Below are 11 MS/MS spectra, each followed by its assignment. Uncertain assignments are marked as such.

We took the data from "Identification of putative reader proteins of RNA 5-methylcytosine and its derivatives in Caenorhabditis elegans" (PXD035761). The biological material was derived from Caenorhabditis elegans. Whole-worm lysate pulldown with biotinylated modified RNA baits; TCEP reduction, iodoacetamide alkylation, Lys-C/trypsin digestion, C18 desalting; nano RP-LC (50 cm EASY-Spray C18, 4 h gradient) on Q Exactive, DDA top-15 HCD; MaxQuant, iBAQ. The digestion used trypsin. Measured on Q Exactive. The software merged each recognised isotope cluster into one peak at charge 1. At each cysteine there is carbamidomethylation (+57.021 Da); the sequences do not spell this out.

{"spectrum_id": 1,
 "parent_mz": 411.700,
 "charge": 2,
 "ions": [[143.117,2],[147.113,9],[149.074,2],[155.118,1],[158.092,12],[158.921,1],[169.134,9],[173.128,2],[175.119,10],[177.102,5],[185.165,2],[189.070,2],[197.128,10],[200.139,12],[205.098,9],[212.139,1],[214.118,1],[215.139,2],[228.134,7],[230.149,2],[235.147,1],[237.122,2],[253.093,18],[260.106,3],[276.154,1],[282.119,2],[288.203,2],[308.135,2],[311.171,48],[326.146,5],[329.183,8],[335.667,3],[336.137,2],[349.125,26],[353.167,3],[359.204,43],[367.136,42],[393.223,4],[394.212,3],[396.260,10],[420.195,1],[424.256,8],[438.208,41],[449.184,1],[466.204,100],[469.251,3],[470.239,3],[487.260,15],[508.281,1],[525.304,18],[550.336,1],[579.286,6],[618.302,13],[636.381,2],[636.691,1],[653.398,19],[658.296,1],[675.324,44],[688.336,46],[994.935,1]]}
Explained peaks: {"y_1+ +R": 175.119, "y_3+ +PS": 359.204, "y_4+ +Q": 487.260, "y_5+ +M": 618.302, "y_6+ +G": 675.324, "b_2+ +FG": 205.098, "b_3+ +M": 336.137, "y_1-NH3+": 158.092, "y_4-H2O+": 469.251, "y_4-NH3+": 470.239, "y_6-NH3+": 658.296, "a_2+": 177.102}
Peptide: FGMQPSR (prob. 90%)
Mods: none | Chemical formula: C35H55N11O10S | Intensity explained: 25% | Cleavages seen: 5 of 6

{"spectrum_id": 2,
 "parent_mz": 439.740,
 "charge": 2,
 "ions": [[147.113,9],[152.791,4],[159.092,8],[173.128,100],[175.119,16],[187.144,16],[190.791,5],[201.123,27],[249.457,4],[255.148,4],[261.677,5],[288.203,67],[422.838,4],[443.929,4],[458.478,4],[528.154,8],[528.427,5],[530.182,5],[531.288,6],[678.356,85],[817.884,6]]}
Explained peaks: {"y_1+ +R": 175.119, "y_2+ +L": 288.203, "y_4+ +QD": 531.288, "y_5+ +F": 678.356, "b_2+ +SI": 201.123, "a_2+": 173.128}
Peptide: SIFQDLR (prob. 70%); something else (prob. 30%)

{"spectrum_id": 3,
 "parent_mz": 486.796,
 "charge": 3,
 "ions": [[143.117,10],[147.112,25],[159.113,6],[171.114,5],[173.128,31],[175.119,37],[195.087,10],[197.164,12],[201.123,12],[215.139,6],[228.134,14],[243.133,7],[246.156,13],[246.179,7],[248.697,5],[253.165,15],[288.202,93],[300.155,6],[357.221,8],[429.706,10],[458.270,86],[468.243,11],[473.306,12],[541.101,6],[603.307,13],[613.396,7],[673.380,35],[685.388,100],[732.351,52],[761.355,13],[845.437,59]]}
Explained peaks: no assignments
Peptide: no confident match

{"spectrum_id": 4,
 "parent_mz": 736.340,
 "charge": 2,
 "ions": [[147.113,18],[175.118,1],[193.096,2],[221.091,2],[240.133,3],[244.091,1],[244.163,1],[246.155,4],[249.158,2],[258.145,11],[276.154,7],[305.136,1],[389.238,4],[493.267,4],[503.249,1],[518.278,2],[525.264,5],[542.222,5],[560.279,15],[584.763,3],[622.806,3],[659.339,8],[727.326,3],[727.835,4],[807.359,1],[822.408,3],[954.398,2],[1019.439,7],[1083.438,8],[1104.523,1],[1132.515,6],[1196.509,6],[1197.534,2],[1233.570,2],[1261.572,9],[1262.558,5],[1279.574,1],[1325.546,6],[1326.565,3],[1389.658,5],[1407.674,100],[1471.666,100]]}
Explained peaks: {"y_1+ +K": 147.113, "y_2+ +E": 276.154, "y_3+ +L": 389.238, "y_4+ +E": 518.278, "y_8++": 525.264, "b_2+ +YG": 221.091, "b_7+": 807.359, "b_8+ +M(ox)": 954.398, "b_9+ +E": 1083.438, "b_9++": 542.222, "b_10+ +L": 1196.509, "b_11+ +E": 1325.546, "y_2-H2O+": 258.145, "y_8-CH4SO++": 493.267, "y_10-H2O+": 1233.570, "b_9-CH4SO+": 1019.439, "b_10-CH4SO+": 1132.515, "a_2+": 193.096, "p-H2O++": 727.326, "p-NH3++": 727.835, "p+": 1471.666, "internal LM(ox)EL": 503.249}
Peptide: YGSDDRLM(ox)ELEK (prob. 99%)
Mods: oxidation on M8 | Chemical formula: C61H98N16O24S | Intensity explained: 54% | Cleavages seen: 7 of 11 | From protein: C3H1-type domain-containing protein (CELE_Y53G8AR.9, Q9N3F7) | Protein positions: 240-251

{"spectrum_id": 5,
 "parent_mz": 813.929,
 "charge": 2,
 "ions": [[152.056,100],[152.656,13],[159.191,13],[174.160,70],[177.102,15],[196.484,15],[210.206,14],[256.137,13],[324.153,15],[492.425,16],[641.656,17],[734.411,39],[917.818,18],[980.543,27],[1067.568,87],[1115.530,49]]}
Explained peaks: {"y_7+": 734.411, "y_9+ +FV": 980.543, "y_10+ +S": 1067.568, "a_2+": 177.102}
Peptide: GFQQVSFVNSIATTK (prob. 60%); something else (prob. 40%)

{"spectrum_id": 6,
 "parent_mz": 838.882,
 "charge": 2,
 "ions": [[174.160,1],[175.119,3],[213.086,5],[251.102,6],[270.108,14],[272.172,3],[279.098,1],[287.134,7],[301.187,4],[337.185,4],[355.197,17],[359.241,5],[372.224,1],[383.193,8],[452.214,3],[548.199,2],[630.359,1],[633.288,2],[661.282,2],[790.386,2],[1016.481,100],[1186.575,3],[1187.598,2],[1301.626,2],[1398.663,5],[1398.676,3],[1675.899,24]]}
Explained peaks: {"y_1+ +R": 175.119, "y_3+ +AL": 359.241, "y_6+ +GVD": 630.359, "y_7+ +C": 790.386, "y_9+ +PE": 1016.481, "y_11+ +GI": 1186.575, "y_12+ +D": 1301.626, "y_13+ +P": 1398.663, "b_2+ +DY": 279.098, "b_5+ +PDG": 548.199, "b_6+ +I": 661.282, "a_2+": 251.102, "a_6+": 633.288, "internal PD": 213.086, "internal PDG": 270.108, "internal PDGI": 383.193}
Peptide: DYPDGIPECGVDALR (prob. 99%)
Mods: only the fixed ones | Chemical formula: C71H109N19O26S | Intensity explained: 70% | Cleavages seen: 9 of 14 | From protein: Valine--tRNA ligase (glp-4, Q9U1Q4) | Protein positions: 689-703

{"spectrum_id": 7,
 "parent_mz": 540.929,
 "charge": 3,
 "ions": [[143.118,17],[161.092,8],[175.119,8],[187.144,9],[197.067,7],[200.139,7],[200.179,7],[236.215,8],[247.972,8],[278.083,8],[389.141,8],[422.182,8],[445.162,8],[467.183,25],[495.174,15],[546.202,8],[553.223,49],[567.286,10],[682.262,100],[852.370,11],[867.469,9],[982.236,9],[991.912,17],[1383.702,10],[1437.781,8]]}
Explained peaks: {"y_1+ +R": 175.119, "y_3+ +CS": 422.182, "y_4+ +M": 553.223, "y_5+ +E": 682.262, "y_7+ +AV": 852.370}
Peptide: IEGLGDLAAVEMCSR (prob. 90%)
Mods: only the fixed ones | Chemical formula: C66H113N19O24S2 | Intensity explained: 46% | Cleavages seen: 5 of 14 | From protein: Leucine--tRNA ligase (lars-1, Q09996) | Protein positions: 435-449

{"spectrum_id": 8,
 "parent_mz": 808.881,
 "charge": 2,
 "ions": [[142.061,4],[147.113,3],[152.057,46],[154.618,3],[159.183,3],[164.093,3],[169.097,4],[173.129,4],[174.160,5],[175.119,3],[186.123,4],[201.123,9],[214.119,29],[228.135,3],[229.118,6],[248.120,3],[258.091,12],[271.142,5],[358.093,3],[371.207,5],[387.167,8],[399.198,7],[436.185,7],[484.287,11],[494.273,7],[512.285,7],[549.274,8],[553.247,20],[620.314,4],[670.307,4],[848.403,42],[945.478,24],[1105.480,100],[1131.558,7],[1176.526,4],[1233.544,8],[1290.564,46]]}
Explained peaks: {"y_1+ +K": 147.113, "y_3+ +CE": 436.185, "y_4+ +L": 549.274, "y_5+ +A": 620.314, "y_7+ +PM": 848.403, "y_9+ +PC": 1105.480, "y_9++": 553.247, "y_10+ +A": 1176.526, "y_11+ +G": 1233.544, "y_12+ +G": 1290.564, "b_3+ +GGV": 214.119, "b_7+": 512.285, "b_7-H2O+": 494.273, "a_3+": 186.123, "a_7+": 484.287, "internal AP": 169.097, "internal IGG": 228.135, "internal PC": 258.091, "internal PCPMAL": 670.307}
Peptide: GGVIGGAPCPMALCEK (prob. 99%)
Mods: only the fixed ones | Chemical formula: C67H113N19O21S3 | Intensity explained: 69% | Cleavages seen: 10 of 15 | From protein: Medium-chain acyl-CoA ligase ACSF2, mitochondrial (acs-2, O18693) | Protein positions: 366-381

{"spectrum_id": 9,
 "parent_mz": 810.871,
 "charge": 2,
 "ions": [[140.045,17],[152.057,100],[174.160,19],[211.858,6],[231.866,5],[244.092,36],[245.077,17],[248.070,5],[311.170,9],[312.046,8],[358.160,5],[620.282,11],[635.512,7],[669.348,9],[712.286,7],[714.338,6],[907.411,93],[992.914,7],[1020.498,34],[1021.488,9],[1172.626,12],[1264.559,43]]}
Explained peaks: {"y_5+": 620.282, "y_8+ +GMV": 907.411, "y_9+ +I": 1020.498, "y_11+ +DE": 1264.559, "b_2+ +EN": 244.092, "b_6+": 714.338, "internal DE": 245.077, "internal IDE": 358.160}
Peptide: ENIDEIGMVCVGER (prob. 90%)
Mods: only the fixed ones | Chemical formula: C65H109N19O25S2 | Intensity explained: 53% | Cleavages seen: 5 of 13 | From protein: Probable ATP-dependent RNA helicase DDX52 (ddx-52, Q21736) | Protein positions: 327-340

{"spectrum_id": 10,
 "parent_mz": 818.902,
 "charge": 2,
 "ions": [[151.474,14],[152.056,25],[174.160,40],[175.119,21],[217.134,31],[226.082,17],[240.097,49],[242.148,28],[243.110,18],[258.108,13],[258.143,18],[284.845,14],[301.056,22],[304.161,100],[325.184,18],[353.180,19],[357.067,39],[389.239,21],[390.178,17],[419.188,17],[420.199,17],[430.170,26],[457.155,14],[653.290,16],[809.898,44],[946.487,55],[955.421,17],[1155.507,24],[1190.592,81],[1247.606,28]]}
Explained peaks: {"y_3+ +LEK": 389.239, "y_9+": 946.487, "y_11+ +PF": 1190.592, "y_12+ +G": 1247.606, "b_2+ +QN": 243.110, "b_3+ +F": 390.178, "y_2-H2O+": 258.143, "b_2-NH3+": 226.082, "b_4-NH3+": 430.170, "p-H2O++": 809.898}
Peptide: QNFGPFGSDNALLEK (prob. 90%)
Mods: none | Chemical formula: C73H109N19O24 | Intensity explained: 38% | Cleavages seen: 5 of 14 | From protein: TruB_N domain-containing protein (CELE_Y43B11AR.3, Q9N3X3) | Protein positions: 252-266

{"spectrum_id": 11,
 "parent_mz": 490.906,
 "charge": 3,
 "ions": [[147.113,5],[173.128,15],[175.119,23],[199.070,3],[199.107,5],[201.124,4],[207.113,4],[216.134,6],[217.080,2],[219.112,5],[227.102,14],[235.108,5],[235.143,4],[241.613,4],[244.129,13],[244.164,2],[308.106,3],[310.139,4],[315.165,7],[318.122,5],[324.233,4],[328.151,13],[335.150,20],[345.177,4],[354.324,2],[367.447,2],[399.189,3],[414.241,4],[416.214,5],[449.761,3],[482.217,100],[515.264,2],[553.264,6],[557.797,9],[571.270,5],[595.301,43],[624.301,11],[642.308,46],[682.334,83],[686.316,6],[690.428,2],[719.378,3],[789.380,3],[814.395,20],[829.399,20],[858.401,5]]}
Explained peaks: {"y_1+ +R": 175.119, "y_2+ +C": 335.150, "y_3+ +F": 482.217, "y_3++": 241.613, "y_4+ +L": 595.301, "y_5+ +S": 682.334, "y_6+ +F": 829.399, "b_2+ +KD": 244.129, "b_5+ +PET": 571.270, "b_6+ +A": 642.308, "b_7+ +F": 789.380, "y_2-NH3+": 318.122, "b_2-NH3+": 227.102, "b_5-H2O+": 553.264, "b_6-H2O+": 624.301, "b_8-H2O+": 858.401, "a_2+": 216.134, "internal SL-CO": 173.128, "internal SL": 201.124, "internal FS-CO": 207.113, "internal AF": 219.112, "internal FS": 235.108, "internal FC": 308.106, "internal PET-H2O": 310.139, "internal PET": 328.151, "internal PETA": 399.189}
Peptide: KDPETAFSLFCR (prob. 99%)
Mods: only the fixed ones | Chemical formula: C65H99N17O20S | Intensity explained: 83% | Cleavages seen: 8 of 11 | From protein: HMG box domain-containing protein (penr-1, O16487) | Protein positions: 266-277